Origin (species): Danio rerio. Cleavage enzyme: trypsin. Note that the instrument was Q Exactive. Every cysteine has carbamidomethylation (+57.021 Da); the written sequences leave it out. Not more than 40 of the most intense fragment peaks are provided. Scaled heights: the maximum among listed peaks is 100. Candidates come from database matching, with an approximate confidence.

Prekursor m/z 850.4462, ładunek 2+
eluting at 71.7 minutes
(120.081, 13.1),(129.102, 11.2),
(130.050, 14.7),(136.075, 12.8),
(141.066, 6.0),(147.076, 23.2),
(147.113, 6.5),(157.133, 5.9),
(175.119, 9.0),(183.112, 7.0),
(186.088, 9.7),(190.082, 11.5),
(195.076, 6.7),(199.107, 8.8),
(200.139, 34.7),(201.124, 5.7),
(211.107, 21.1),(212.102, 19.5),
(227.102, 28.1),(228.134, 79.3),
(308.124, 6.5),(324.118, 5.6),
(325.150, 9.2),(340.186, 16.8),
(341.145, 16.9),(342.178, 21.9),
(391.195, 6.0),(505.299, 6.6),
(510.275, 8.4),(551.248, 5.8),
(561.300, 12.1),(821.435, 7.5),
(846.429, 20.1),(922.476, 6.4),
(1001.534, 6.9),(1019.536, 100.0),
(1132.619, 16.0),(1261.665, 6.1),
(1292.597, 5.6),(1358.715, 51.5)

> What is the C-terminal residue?
Lysine (K)

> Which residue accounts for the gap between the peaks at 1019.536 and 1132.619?
Gap 113.083: leucine or isoleucine (L/I), residue mass 113.084.

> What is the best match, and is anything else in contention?
NLNPELPTSTQSASLK (confidence 99%)

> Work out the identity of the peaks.
129.102 is y1-H2O, 147.113 is y1, 183.112 is int SL-H2O, 199.107 is int PT, 200.139 is a2, 201.124 is int SL, 211.107 is b2-NH3, 212.102 is int NP, 227.102 is int PE, 228.134 is b2, 325.150 is b3-NH3, 340.186 is int PEL, 341.145 is int NPE, 342.178 is b3, 505.299 is y5, 510.275 is y10++, 551.248 is b5-NH3, 821.435 is y8, 922.476 is y9, 1001.534 is y10-H2O, 1019.536 is y10, 1132.619 is y11, 1261.665 is y12, 1358.715 is y13

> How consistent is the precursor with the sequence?
Computed m/z 850.4467, giving -0.6 ppm error.

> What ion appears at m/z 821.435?
You are looking at y8 at m/z 821.435, which corresponds to the last 8 residues (STQSASLK), charge 1+.

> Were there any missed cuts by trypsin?
Missed cleavages: none.

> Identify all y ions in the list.
y1, y5, y8, y9, y10, y11, y12 and y13.